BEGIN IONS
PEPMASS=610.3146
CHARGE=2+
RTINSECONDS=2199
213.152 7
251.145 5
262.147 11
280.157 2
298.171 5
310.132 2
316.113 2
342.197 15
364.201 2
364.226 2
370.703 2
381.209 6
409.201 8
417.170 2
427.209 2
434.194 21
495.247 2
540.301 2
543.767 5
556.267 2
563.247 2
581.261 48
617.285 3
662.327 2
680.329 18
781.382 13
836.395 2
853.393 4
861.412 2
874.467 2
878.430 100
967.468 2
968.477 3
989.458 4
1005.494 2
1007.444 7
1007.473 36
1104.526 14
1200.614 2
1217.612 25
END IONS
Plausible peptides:
1. VIEPTVFGDSR	secure
Formula: C54H86N14O18
Calculated monoisotopic mass: 1218.6245 Da
Bond coverage: 7 of 10
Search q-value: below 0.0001
Order not shown by the fragments: V1-I2, G8-D9, S10-R11
Peaks accounted for:
| m/z | ion |
|---|---|
| 878.430 | y8 |
| 581.261 | y5 |
| 1007.473 | y9 |
| 434.194 | y4 |
| 680.329 | y6 |
| 342.197 | b3 |
| 781.382 | y7 |
| 262.147 | y2 |
| 298.171 | int PTV |
| 989.458 | y9-H2O |
| 617.285 | int PTVFGD |
| 861.412 | y8-NH3 |
| 563.247 | y5-H2O |
| 540.301 | b5 |
| 417.170 | y4-NH3 |
| 662.327 | y6-H2O |

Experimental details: Proteolysis: trypsin.